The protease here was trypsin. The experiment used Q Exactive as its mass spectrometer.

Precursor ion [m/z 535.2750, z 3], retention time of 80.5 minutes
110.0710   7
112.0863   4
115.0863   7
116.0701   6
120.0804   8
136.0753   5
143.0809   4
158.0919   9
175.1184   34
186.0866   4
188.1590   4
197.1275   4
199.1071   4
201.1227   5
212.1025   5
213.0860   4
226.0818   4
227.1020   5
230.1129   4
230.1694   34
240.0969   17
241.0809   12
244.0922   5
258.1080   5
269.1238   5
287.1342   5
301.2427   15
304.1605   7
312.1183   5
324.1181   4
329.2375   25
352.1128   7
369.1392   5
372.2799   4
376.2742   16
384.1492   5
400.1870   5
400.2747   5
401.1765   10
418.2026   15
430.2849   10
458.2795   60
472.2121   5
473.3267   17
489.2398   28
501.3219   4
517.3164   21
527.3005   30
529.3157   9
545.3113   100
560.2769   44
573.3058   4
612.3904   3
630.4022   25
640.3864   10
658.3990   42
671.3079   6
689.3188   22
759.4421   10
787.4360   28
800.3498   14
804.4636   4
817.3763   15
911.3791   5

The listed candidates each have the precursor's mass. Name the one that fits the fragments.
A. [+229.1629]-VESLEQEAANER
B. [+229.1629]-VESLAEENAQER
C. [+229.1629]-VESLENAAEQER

A, i.e. [+229.1629]-VESLEQEAANER.

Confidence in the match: almost certain
Peaks accounted for:
- 545.3113: b3
- 458.2795: b2
- 560.2769: y5
- 658.3990: b4
- 175.1184: y1
- 230.1694: intact tag
- 527.3005: b3-H2O
- 489.2398: y4
- 787.4360: b5
- 329.2375: b1
- 630.4022: a4
- 689.3188: y6
- 517.3164: a3
- 240.0969: EQ-H2O internal
- 301.2427: a1
- 418.2026: y3
- 817.3763: y7
- 800.3498: y7-NH3
- 401.1765: y3-NH3
- 759.4421: a5
- 430.2849: a2
- 640.3864: b4-H2O
- 158.0919: y1-NH3
- 304.1605: y2
- 115.0863: AA-CO internal
- 671.3079: y6-H2O
- 472.2121: y4-NH3
- 244.0922: NE internal
- 201.1227: SL internal
- 287.1342: y2-NH3
- 258.1080: EQ internal
- 186.0866: AN internal
- 226.0818: NE-H2O internal
- 230.1129: EQ-CO internal
- 143.0809: AA internal
- 112.0863: imm. R-NH3